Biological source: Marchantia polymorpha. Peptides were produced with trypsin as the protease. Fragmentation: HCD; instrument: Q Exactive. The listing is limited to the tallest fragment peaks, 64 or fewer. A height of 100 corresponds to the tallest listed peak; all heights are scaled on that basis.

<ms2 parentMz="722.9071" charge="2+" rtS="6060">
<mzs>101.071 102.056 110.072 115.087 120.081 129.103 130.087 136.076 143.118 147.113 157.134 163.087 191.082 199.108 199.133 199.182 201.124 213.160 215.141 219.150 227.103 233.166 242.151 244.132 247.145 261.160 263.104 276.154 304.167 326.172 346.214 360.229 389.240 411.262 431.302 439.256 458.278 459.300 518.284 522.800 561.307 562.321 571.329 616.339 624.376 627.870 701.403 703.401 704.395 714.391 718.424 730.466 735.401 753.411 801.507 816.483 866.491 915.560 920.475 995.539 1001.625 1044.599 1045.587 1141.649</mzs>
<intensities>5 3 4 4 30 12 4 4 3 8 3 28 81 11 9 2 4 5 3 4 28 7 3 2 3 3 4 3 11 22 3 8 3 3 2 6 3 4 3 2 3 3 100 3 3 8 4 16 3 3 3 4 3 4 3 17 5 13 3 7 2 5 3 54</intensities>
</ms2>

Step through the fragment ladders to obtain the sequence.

Converting the precursor at m/z 722.9071 (2+) to neutral mass gives 1443.800 Da.

The y series goes from the C-terminus, and its starting value is water plus a proton (19.018):
y1 147.113: +128.095 = K
y2 276.154: +129.041 = E
y3 389.240: +113.086 = L/I
y4 518.284: +129.044 = E
y6 703.401: +185.117 = maybe G + K; order not shown
y7 816.483: +113.082 = L/I
y8 915.560: +99.077 = V
y9 1044.599: +129.039 = E
y10 1141.649: +97.050 = P
Step from the final y ion to the whole peptide (MH+): 303.16 = maybe F + R; order not shown

The b series goes from the N-terminus, and its starting value is a proton (1.007):
b1 191.082: +190.075 = F with the terminal +43.01
b2 304.167: +113.085 = L/I

From these steps alone: (carb)-FLPEVL{185.117}ELEK. L = Leu or Ile.

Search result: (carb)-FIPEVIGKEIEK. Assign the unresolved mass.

The gap of 185.117 is GK, calculated 185.116.
The whole peptide comes to 1443.797 Da, against 1443.800 measured.

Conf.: probable, 90%
Fragment assignments:
y1 147.113
y2 276.154
y3 389.240
y4 518.284
y6 703.401
y7 816.483
y8 915.560
y8²⁺ 458.278
y9 1044.599
y9²⁺ 522.800
y10 1141.649
y10²⁺ 571.329
y11²⁺ 627.870
b1 191.082
b2 304.167
y1-H2O 129.103
y1-NH3 130.087
y10-H2O²⁺ 562.321
a1 163.087
precursor-NH3²⁺ 714.391
internal PE-CO 199.108
internal VI 213.160
internal PE 227.103
internal PEV 326.172
internal IPEV 439.256
internal PEVIGK 624.376
immonium E 102.056
immonium F 120.081